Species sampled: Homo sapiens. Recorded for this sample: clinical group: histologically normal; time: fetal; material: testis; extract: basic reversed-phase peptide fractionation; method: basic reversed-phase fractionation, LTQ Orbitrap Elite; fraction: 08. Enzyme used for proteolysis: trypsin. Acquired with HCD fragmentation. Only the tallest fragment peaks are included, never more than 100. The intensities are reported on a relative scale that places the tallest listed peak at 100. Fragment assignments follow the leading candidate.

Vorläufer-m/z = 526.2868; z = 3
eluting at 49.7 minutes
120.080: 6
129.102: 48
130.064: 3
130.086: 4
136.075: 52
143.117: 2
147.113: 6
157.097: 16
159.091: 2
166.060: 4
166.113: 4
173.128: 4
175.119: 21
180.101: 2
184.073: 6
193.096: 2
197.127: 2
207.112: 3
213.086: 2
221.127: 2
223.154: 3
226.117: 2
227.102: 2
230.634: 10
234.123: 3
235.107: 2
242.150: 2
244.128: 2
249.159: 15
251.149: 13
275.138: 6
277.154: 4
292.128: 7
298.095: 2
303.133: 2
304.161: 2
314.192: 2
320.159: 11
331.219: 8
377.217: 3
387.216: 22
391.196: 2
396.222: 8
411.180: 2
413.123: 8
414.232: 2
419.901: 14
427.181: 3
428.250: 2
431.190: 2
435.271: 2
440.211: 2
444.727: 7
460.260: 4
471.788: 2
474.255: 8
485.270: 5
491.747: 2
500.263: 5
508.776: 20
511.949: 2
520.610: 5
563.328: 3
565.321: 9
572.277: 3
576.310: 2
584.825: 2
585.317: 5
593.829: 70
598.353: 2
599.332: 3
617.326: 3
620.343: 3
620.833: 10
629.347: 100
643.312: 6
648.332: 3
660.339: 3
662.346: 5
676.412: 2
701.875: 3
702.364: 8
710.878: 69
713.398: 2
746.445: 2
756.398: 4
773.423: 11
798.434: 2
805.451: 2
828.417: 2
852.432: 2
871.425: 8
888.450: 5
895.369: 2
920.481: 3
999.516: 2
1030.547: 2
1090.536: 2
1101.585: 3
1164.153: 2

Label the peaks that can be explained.
- y11^2, 629.347
- y10^2, 593.829
- y12^2, 710.878
- imm. Y, 136.075
- a1, 129.102
- y6^2, 387.216
- y1, 175.119
- y8^2, 508.776
- b1, 157.097
- y11^3, 419.901
- b2, 320.159
- y6, 773.423
- y11-NH3^2, 620.833
- y3^2, 230.634
- y9^2, 565.321
- y7-NH3, 871.425
- y10^3, 396.222
- y12^3, 474.255
- y2, 331.219
- y12-NH3^2, 702.364
- y7^2, 444.727
- int(YAG), 292.128
- y5-NH3, 643.312
- y10-NH3^2, 585.317
- y8-NH3^2, 500.263
- parent-NH3^3, 520.610
- y7, 888.450
- y6-NH3, 756.398
- y2^2, 166.113
- y3, 460.260
- y5, 660.339
- int(YA-CO), 207.112
- y11-H2O^2, 620.343
- y4-NH3, 572.277
- y8-NH3, 999.516
- int(GLKD), 414.232
- b3, 391.196
- int(YA), 235.107
- y2-NH3, 314.192
- int(KDLA), 428.250
- int(AGL), 242.150
- int(KD), 244.128
- y10-H2O^2, 584.825

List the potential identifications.
  [+43.0058]-LYAGLKDLAEERR, probability 99%